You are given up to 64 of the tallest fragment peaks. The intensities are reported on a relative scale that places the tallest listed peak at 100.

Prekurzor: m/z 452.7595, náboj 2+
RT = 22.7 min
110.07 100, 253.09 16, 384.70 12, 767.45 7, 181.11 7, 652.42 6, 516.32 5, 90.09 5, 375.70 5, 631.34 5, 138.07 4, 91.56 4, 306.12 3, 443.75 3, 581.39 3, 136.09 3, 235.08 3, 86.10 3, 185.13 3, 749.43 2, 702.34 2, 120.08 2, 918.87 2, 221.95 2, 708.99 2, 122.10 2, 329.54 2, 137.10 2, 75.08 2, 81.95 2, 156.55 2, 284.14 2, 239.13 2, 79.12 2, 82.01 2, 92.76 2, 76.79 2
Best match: HDAIFR(+10)K(+8)
Confidence: high, 98%
Elemental formula: C28[13C]12H63N7[15N]6O10
Share of listed intensity explained: 66%
Bond coverage: 4 of 6
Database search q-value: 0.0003
Protein's organism: Homo sapiens
Interpreted peaks:
110.07  imm. H
253.09  b2+
767.45  y6+
652.42  y5+
375.70  b6++
306.12  b3-H2O+
443.75  p-H2O++
581.39  y4+
235.08  b2-H2O+
86.10  imm. L/I
120.08  imm. F

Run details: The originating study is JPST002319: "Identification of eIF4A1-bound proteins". Sample: Homo sapiens. SILAC labelling (light naive, heavy SBP-eIF4A1); streptavidin pulldown from lysates; pulldowns pooled; LC-MS/MS on Q Exactive. Recorded for this sample: strain: HEK293; material: cells; extract: streptavidin pulldown; silac mix: light naive cells vs heavy SBP-tagged eIF4A1-expressing cells. The proteins underwent trypsin digestion. MS/MS acquired on Q Exactive.